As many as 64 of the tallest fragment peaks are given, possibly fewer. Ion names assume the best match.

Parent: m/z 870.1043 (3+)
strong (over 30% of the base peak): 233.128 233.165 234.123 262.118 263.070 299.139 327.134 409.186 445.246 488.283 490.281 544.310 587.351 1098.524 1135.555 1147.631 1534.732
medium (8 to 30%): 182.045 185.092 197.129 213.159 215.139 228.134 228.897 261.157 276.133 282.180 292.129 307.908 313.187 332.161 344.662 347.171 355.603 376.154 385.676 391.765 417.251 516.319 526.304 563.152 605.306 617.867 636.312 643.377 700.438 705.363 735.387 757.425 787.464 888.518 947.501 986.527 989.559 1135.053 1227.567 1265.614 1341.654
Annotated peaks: b3 = 409.186; a2 = 234.123; b2 = 262.118; y11 = 1147.631; y4 = 488.283; y5 = 587.351; y8 = 888.518; y9 = 989.559; int. FAQ = 347.171; int. GAF = 276.133; y7 = 787.464; y6 = 700.438
Top hit: NFFIGAFAQNTSYGTTTSLVNNIK 0.90
Elemental formula: C118H178N30O37
Calculated mass: 2607.2969 Da
Explained intensity: 29%
Backbone bonds with an ion: 9 of 23
Source protein: Uncharacterized protein (CT0397, Q8KFD0)
Taxon: Chlorobaculum tepidum
Measured neutral mass: 2607.291 Da
Stretches of unproven order: N1-F2, I4-Y13, G14-T15, N21-K24

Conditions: The analysed material came from Chlorobaculum tepidum TLS. Recorded for this sample: material: whole cell lysate; time: 20 hours post incubation. Protein digestion was performed with trypsin. Fragmentation = HCD.